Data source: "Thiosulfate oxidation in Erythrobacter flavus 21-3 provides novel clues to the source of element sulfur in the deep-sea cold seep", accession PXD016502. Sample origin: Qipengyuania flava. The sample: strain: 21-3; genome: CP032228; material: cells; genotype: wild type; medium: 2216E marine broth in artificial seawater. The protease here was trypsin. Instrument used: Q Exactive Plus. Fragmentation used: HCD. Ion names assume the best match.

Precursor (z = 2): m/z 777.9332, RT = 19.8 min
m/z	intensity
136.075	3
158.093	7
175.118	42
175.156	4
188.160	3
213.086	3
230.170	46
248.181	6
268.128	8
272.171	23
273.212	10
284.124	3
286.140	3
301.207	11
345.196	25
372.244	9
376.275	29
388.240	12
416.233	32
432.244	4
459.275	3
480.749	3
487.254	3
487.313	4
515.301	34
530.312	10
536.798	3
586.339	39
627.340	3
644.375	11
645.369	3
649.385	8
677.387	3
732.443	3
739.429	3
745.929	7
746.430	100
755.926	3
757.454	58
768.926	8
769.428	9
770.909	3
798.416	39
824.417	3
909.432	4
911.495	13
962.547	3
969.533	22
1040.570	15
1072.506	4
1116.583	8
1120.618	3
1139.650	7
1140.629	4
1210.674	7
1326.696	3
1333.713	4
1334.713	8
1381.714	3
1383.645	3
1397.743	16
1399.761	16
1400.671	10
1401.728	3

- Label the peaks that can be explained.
  175.118 y1, 644.375 y6, 757.454 y7, 969.533 y9, 1040.570 y10, 1210.674 y12, 345.196 b1, 416.233 b2, 515.301 b3, 586.339 b4, 798.416 b6, 911.495 b7, 158.093 y1-NH3, 627.340 y6-NH3, 388.240 a2, 768.926 prec-H2O 2+, 769.428 prec-NH3 2+, 213.086 internal PD, 268.128 internal PST-H2O, 284.124 internal APD, 286.140 internal PST, 230.170 whole tag

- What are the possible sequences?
  * (tmt)-DAVAPDIPSTLAR 0.99

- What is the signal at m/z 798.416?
  m/z 798.416 represents b6, namely the first 6 residues (DAVAPD), charge 1+.

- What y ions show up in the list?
  y1, y6, y7, y9, y10 and y12.